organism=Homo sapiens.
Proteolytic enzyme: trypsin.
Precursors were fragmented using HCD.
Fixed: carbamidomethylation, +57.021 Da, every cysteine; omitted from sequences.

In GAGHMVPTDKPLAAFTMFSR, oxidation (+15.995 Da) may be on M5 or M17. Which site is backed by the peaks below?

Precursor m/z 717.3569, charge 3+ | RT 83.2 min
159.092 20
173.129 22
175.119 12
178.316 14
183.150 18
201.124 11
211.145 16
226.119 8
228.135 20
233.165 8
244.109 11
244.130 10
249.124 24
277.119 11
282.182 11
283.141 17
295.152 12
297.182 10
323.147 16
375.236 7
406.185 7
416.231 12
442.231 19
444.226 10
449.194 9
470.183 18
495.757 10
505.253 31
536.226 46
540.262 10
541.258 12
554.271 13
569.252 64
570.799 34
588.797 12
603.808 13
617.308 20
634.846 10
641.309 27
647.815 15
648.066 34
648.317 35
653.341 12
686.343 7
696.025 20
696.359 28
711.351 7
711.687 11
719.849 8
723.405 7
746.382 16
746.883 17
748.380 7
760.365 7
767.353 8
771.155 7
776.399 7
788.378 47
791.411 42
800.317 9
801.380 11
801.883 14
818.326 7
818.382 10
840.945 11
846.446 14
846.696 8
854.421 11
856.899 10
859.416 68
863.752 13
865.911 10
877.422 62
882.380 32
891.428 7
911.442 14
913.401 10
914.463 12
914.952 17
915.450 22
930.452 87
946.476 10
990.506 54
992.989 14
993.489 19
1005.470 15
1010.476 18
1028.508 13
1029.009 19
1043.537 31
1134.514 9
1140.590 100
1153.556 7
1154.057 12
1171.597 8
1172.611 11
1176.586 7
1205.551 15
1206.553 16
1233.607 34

It sits on M5: GAGHM(ox)VPTDKPLAAFTMFSR. The ions y7 at 859.416, y8 at 930.452 and y10 at 1140.590 fit M5 and not M17.

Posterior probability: 99%
Annotation:
- y1, 175.119
- internal-PLA, 282.182
- a4, 295.152
- b4, 323.147
- b5-CH4SO, 406.185
- internal-PTDK, 442.231
- b5, 470.183
- b6-CH4SO, 505.253
- y4, 540.262
- a6, 541.258
- b11 2+, 554.271
- b6, 569.252
- y10 2+, 570.799
- y11 2+, 634.846
- y5, 641.309
- parent-CH4SO 3+, 696.025
- parent-CH4SO 3+ 13C, 696.359
- parent-H2O 3+, 711.351
- parent-NH3 3+, 711.687
- b15-H2O 2+, 746.382
- b15-H2O 2+ 13C, 746.883
- b8, 767.353
- y6, 788.378
- y14 2+, 791.411
- b9-CH4SO, 818.382
- y15 2+, 840.945
- y7, 859.416
- b9, 882.380
- y16 2+, 914.463
- y8, 930.452
- b10-CH4SO, 946.476
- b10, 1010.476
- y9, 1043.537
- y10, 1140.590